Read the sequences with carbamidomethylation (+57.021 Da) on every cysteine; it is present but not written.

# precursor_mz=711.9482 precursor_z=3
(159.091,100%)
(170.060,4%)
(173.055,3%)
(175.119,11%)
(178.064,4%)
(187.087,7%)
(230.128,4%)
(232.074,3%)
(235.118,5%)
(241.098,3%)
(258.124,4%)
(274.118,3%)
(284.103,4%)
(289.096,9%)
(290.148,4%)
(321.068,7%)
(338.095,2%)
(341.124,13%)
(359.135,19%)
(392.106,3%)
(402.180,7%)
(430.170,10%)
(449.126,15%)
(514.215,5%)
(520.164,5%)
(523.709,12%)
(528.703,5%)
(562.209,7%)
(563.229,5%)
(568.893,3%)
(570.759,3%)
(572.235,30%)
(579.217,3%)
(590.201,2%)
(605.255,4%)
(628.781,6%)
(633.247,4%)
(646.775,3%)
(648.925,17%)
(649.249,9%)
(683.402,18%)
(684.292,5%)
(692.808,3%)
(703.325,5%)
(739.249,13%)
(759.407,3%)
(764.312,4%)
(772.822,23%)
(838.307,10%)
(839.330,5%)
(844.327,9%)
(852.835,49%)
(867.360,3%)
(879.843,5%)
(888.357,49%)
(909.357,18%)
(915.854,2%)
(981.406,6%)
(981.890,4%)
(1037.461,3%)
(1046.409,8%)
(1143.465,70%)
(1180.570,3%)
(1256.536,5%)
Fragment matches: 175.119: y_1, 290.148: y_2, 579.217: y_4, 739.249: y_5, 838.307: y_6, 909.357: y_7, 1046.409: y_8, 523.709: y_8^2, 1143.465: y_9, 572.235: y_9^2, 1256.536: y_10, 628.781: y_10^2, 692.808: y_11^2, 772.822: y_12^2, 852.835: y_13^2, 888.357: y_14^2, 981.406: y_15^2, 173.055: b_2, 359.135: b_3, 430.170: b_4, 590.201: b_5, 563.229: y_9-H2O^2, 684.292: y_11-NH3^2, 764.312: y_12-NH3^2, 844.327: y_13-NH3^2, 879.843: y_14-NH3^2, 341.124: b_3-H2O, 562.209: a_5, 230.128: internal-WA-CO, 232.074: internal-AC, 235.118: internal-PH, 258.124: internal-WA, 289.096: internal-CQ, 321.068: internal-CC, 392.106: internal-ACC, 402.180: internal-CQL, 449.126: internal-CCQ, 520.164: internal-ACCQ, 159.091: Imm-W
Match: GDWACCQLPHAVCCEDR
Match confidence: 0.99
Monoisotopic mass: 2132.8285 Da; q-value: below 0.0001; Precursor neutral mass: 2132.823 Da

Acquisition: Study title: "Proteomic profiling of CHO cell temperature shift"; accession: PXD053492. The analysed material came from Cricetulus griseus. Peptides were produced with trypsin as the protease. Instrument = Orbitrap Eclipse; fragmentation = HCD.